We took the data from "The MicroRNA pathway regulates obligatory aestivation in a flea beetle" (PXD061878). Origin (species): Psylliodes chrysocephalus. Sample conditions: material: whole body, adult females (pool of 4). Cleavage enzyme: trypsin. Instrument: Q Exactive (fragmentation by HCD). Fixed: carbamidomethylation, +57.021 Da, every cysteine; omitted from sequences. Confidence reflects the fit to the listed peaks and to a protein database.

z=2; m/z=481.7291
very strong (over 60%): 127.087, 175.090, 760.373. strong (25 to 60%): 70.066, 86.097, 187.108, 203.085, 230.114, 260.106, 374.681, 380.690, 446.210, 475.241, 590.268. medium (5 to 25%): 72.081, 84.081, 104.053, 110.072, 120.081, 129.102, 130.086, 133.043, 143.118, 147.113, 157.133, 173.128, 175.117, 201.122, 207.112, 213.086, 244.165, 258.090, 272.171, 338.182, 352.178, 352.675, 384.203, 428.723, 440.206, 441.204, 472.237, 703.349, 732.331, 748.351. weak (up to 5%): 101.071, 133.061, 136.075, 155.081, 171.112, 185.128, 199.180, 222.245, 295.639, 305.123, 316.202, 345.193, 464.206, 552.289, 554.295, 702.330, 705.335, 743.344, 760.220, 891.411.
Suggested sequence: AMGLDHYR
Certainty: very high
Runners-up: none
Modified residues: none; Elemental formula: C41H63N13O12S; Mass error: -0.4 ppm; Intensity explained: 51%; Backbone bonds with an ion: 7 of 7; Measured neutral mass: 961.444 Da; Order not fixed by the main ion series: none
Peak labels: y_1 = 175.117, y_2 = 338.182, y_3 = 475.241, y_4 = 590.268, y_4++ = 295.639, y_5 = 703.349, y_5++ = 352.178, y_6 = 760.373, y_6++ = 380.690, y_7 = 891.411, y_7++ = 446.210, b_2 = 203.085, b_3 = 260.106, y_6-NH3 = 743.344, a_2 = 175.090, internal GL-CO = 143.118, internal GL = 171.112, L/I immonium = 86.097, M immonium = 104.053, H immonium = 110.072, Y immonium = 136.075